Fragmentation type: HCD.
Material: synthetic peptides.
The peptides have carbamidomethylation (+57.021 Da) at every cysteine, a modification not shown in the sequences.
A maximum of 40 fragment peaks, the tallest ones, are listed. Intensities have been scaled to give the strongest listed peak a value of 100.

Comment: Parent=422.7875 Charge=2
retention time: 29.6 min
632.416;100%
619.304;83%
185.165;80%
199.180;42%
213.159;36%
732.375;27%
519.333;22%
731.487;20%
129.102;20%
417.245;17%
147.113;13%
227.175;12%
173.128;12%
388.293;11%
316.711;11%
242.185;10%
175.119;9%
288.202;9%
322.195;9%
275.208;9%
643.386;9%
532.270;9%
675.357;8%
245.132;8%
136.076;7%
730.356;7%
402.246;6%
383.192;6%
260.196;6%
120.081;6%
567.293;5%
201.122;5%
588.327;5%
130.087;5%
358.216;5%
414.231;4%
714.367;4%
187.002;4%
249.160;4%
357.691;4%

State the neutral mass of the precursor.
843.560 Da, where the mass equals 2 times (m/z − 1.00728).

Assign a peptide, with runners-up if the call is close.
1) LVIMLKK (99%)

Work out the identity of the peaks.
y1 147.11
y2 275.21
y3 388.29
y4 519.33
y5 632.42
y5²⁺ 316.71
y6 731.49
b2 213.16
y1-H2O 129.10
y1-NH3 130.09
a2 185.17
internal LK 242.19
internal IM 245.13
internal IML 358.22

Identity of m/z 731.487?
m/z 731.487 is labelled y6, which refers to the last 6 residues (VIMLKK), charge 1+.

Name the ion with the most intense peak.
For m/z 632.416, the assignment is y5: the last 5 residues (IMLKK), charge 1+.

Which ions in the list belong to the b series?
b2.

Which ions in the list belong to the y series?
y1, y2, y3, y4, y5 and y6.